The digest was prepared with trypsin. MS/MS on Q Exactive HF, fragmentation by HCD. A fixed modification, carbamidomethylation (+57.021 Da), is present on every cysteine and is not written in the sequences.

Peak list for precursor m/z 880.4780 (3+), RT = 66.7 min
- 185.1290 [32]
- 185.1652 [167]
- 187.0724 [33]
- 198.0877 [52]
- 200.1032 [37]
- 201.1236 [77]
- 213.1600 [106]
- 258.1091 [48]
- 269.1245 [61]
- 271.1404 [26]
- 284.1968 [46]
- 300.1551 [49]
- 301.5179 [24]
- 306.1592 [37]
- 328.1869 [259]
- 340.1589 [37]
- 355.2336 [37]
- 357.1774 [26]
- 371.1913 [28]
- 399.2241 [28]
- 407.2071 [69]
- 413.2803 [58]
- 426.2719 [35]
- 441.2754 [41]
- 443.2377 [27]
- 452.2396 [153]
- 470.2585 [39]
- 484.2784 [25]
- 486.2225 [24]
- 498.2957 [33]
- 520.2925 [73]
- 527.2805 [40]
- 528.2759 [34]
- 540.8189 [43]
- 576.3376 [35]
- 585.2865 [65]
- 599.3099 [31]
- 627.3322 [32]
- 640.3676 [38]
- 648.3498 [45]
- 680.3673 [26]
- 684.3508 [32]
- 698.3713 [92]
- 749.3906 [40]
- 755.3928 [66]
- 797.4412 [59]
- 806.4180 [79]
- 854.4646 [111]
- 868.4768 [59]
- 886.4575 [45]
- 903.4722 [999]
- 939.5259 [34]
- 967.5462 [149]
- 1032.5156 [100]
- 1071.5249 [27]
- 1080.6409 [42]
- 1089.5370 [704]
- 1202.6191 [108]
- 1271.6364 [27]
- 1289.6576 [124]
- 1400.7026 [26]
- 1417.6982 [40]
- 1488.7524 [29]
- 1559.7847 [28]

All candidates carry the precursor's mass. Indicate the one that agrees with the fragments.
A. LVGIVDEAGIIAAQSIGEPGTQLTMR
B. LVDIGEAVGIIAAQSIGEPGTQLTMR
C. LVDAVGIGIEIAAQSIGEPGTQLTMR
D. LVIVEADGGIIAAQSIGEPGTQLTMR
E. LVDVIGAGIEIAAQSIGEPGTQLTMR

B fits best. Matched b and y ions per candidate: 20 for A, 25 for B, 21 for C, 20 for D and 19 for E.

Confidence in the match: 0.99
Explained peaks: 185.1290 -> int. IA, 185.1652 -> a2, 187.0724 -> int. GE, 200.1032 -> int. AQ, 201.1236 -> int. SI, 213.1600 -> b2, 258.1091 -> int. GEA, 271.1404 -> int. AAQ, 284.1968 -> int. GII, 300.1551 -> int. IGE, 306.1592 -> y2, 328.1869 -> b3, 355.2336 -> int. GIIA, 357.1774 -> int. GEAV, 371.1913 -> int. IGEA, 407.2071 -> y3, 441.2754 -> b4, 443.2377 -> y8-H2O(2+), 452.2396 -> y8(2+), 498.2957 -> b5, 520.2925 -> y4, 627.3322 -> b6, 648.3498 -> y5, 680.3673 -> b7-H2O, 698.3713 -> b7, 749.3906 -> y6, 797.4412 -> b8, 806.4180 -> y7, 854.4646 -> b9, 903.4722 -> y8, 967.5462 -> b10, 1032.5156 -> y9, 1071.5249 -> y10-H2O, 1080.6409 -> b11, 1089.5370 -> y10, 1202.6191 -> y11, 1271.6364 -> y12-H2O, 1289.6576 -> y12, 1417.6982 -> y13, 1488.7524 -> y14, 1559.7847 -> y15